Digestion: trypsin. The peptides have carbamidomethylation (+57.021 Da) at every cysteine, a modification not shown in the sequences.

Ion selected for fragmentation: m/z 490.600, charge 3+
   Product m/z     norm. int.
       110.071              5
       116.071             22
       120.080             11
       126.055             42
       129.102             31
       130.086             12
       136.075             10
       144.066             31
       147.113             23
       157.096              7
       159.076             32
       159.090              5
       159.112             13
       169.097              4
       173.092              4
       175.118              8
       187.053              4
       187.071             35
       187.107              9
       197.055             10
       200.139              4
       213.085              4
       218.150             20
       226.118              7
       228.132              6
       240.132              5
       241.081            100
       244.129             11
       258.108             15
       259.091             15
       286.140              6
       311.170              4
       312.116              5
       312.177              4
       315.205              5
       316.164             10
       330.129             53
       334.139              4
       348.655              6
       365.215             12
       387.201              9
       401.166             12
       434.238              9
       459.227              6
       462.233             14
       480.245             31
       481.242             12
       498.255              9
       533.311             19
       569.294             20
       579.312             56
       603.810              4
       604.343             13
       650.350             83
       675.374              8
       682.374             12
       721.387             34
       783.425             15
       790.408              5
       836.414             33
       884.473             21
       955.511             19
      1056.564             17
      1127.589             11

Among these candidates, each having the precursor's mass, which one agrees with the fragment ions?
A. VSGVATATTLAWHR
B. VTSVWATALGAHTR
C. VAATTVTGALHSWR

The answer is VSGVATATTLAWHR, option A. The number of matched b and y ions is 12 for A, 1 for B and 3 for C.

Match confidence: very strong
Interpreted peaks: 110.071 (H immonium); 159.090 (W immonium); 159.112 (a2); 169.097 (b2-H2O); 175.118 (y1); 187.107 (b2); 226.118 (b3-H2O); 244.129 (b3); 312.177 (y2); 480.245 (y3-H2O); 498.255 (y3); 569.294 (y4); 682.374 (y5); 783.425 (y6); 884.473 (y7); 955.511 (y8); 1056.564 (y9); 1127.589 (y10)